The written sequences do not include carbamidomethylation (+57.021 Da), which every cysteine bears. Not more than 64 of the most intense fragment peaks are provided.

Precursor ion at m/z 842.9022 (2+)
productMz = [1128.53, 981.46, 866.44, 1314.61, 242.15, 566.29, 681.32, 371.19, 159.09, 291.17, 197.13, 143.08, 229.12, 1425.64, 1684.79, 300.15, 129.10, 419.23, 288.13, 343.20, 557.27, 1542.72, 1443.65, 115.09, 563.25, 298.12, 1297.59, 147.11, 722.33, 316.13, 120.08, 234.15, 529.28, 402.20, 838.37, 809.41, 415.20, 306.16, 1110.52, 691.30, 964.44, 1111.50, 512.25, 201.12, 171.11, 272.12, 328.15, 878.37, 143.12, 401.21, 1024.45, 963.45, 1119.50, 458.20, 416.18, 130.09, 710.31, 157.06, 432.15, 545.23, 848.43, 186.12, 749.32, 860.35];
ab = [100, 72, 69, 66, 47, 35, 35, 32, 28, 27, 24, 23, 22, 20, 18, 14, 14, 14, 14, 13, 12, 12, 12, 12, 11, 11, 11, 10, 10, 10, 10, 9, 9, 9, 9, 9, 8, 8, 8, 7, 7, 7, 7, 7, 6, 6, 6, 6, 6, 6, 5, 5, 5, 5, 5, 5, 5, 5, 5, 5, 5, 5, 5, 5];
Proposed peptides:
  AAVEWFDGKDFQGSK - almost certain
Molecular formula: C77H109N19O24; Calculated mass: 1683.7893 Da; Precursor mass error: +0.3 ppm; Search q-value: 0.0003; Observed mass: 1683.790 Da; Order not shown by the fragments: none
Peaks accounted for:
- 147.11: y1+
- 234.15: y2+
- 291.17: y3+
- 419.23: y4+
- 566.29: y5+
- 681.32: y6+
- 809.41: y7+
- 866.44: y8+
- 981.46: y9+
- 1128.53: y10+
- 1314.61: y11+
- 1443.65: y12+
- 722.33: y12++
- 1542.72: y13+
- 143.08: b2+
- 242.15: b3+
- 371.19: b4+
- 557.27: b5+
- 1119.50: b10+
- 129.10: y1-H2O+
- 130.09: y1-NH3+
- 401.21: y4-H2O+
- 402.20: y4-NH3+
- 848.43: y8-H2O+
- 963.45: y9-H2O+
- 964.44: y9-NH3+
- 1110.52: y10-H2O+
- 1111.50: y10-NH3+
- 1297.59: y11-NH3+
- 1425.64: y12-H2O+
- 115.09: a2+
- 343.20: a4+
- 529.28: a5+
- 1684.79: precursor+
- 143.12: int(AV-CO)
- 171.11: int(AV)
- 186.12: int(GK)
- 201.12: int(VE-CO)
- 229.12: int(VE)
- 288.13: int(EW-CO)
- 298.12: int(EW-H2O)
- 316.13: int(EW)
- 415.20: int(VEW)
- 416.18: int(DGKD)
- 120.08: imm(F)
- 159.09: imm(W)

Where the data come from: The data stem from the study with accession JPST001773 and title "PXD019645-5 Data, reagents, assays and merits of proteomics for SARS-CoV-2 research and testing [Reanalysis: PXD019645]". Proteins were digested with trypsin. Acquisition was done on Orbitrap Fusion Lumos.